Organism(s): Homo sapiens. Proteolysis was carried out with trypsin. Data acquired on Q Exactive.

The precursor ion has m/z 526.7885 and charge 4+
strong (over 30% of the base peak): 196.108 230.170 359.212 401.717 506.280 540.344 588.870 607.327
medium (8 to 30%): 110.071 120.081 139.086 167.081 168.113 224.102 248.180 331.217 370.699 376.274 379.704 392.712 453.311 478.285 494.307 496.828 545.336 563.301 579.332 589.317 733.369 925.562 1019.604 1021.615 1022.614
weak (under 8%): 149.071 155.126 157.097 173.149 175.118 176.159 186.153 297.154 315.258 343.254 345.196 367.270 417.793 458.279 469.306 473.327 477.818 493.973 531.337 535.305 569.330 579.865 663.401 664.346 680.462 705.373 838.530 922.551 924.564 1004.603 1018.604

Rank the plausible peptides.
[TMT6plex]-EFTGS[Phospho]PPSSATK[TMT6plex]K[TMT6plex] (fairly high)

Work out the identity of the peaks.
588.870,y7++
506.280,b2
230.170,intact tag
607.327,b3
359.212,b1
540.344,y6++
496.828,y5++
589.317,b3-H2O
478.285,a2
579.332,a3
376.274,y1
120.081,imm(F)
733.369,b5-H3PO4
331.217,a1
453.311,y4++
417.793,y3++
579.865,y7-H2O++
664.346,b4
531.337,y6-H2O++
367.270,y2++

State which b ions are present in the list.
b1, b2, b3 and b4.

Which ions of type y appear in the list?
y1, y2, y3, y4, y5, y6 and y7.

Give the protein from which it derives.
TBC1 domain family member 5 (TBC1D5, Q92609), residues 550 to 562.